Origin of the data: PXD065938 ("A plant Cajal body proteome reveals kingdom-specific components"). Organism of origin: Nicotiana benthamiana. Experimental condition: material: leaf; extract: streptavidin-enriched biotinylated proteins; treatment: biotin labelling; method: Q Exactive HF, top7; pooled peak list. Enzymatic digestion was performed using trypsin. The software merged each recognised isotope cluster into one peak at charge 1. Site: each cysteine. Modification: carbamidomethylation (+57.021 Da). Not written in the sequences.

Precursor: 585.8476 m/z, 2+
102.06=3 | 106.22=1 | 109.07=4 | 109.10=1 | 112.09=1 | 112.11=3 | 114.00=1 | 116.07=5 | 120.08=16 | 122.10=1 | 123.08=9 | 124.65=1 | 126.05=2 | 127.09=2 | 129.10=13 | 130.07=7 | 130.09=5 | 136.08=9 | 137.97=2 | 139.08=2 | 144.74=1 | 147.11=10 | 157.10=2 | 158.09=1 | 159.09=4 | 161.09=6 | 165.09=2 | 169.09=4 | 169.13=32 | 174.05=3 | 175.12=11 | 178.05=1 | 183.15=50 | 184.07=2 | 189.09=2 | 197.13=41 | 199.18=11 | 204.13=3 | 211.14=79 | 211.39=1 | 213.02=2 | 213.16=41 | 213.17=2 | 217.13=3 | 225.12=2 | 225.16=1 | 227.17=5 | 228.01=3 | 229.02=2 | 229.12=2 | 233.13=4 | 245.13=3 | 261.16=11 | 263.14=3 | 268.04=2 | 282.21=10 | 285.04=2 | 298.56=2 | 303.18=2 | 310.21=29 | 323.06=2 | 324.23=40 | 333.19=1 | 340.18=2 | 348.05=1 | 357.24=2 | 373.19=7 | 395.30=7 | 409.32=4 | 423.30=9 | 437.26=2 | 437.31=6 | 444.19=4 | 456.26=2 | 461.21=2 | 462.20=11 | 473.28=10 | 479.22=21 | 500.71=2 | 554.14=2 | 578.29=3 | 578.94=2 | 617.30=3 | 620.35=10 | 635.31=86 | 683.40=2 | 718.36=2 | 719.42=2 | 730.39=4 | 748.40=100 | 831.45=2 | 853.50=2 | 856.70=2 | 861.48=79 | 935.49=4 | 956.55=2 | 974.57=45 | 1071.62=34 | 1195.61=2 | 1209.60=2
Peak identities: y1 +K (147.11), y2 +G (204.13), y3 +G (261.16), y4 +W[Dioxidation] (479.22), y5 +V (578.29), y6 +G (635.31), y7 +L (748.40), y8 +I (861.48), y9 +L (974.57), y10 +P (1071.62), b2 +VP (197.13), b3 +L (310.21), b4 +I (423.30), y1-H2O (129.10), y1-NH3 (130.09), y4-H2O (461.21), y4-NH3 (462.20), a2 (169.13), a4 (395.30), int(GV) (157.10), int(PL-CO) (183.15), int(LI-CO) (199.18), int(PL) (211.14), int(LI) (227.17), int(PLI) (324.23), int(PLIL) (437.31), imm W (159.09)
Rank 1: VPLILGVW[Dioxidation]GGK (very likely, 90%)
Modified residues: dioxidation on W8
Elemental formula: C56H91N13O14
Share of listed intensity explained: 73%
Cleavages seen: 10 of 10
Residues the ladder does not order: none